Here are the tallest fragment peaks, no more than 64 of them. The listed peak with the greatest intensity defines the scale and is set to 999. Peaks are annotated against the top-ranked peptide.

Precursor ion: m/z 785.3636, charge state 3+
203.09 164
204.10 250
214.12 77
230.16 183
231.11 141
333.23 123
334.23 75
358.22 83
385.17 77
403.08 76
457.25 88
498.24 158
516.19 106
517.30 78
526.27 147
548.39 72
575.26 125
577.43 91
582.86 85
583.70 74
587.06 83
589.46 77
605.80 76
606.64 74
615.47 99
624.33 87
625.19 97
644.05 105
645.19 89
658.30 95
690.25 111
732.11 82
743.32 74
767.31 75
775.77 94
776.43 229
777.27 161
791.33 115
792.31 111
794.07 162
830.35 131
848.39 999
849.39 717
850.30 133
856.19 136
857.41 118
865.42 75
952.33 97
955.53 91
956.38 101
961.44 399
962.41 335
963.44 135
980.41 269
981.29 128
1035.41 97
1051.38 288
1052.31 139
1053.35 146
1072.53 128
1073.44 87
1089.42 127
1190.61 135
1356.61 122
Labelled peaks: 204.10: y2 +GK; 333.23: y3 +E; 575.26: y5 +EL; 690.25: y6 +D; 791.33: y7 +T; 848.39: y8 +G; 961.44: y9 +I; 1089.42: y10 +Q; 1190.61: y11 +T; 865.42: b8; 980.41: b9 +D; 1051.38: b10 +A; 582.86: b11(2+) +L; 830.35: y8-18; 1072.53: y10-17; 624.33: b12-18(2+); 203.09: a2; 952.33: a9; 981.29: b9+i; 1052.31: b10+i; 1073.44: y10-17+i
Possible peptides:
  VMAM[+15.9949]ESEADALTQIGTDELEGK: 90%
  VM[+15.9949]AMESEADALTQIGTDELEGK: 10%
Formula: C96H160N24O40S2
Calculated monoisotopic mass: 2353.0665 Da
Explained intensity: 43%
Cleavages seen: 12 of 21
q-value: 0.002
Neutral mass: 2353.069 Da
Order taken from the database: V1-A8, E18-L19, G21-K22

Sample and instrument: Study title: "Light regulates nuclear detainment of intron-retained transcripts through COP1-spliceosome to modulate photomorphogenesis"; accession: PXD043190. The biological source of the sample is Arabidopsis thaliana. Conditions of this sample: genotype: DCS6 overexpression (YFP tag); treatment: immunoprecipitation bait DCS6 (YFP tag). enzyme=trypsin. The fragmentation method was HCD, and the measurements were made on Orbitrap Fusion. Expect fragment mass errors of up to 0.5 m/z.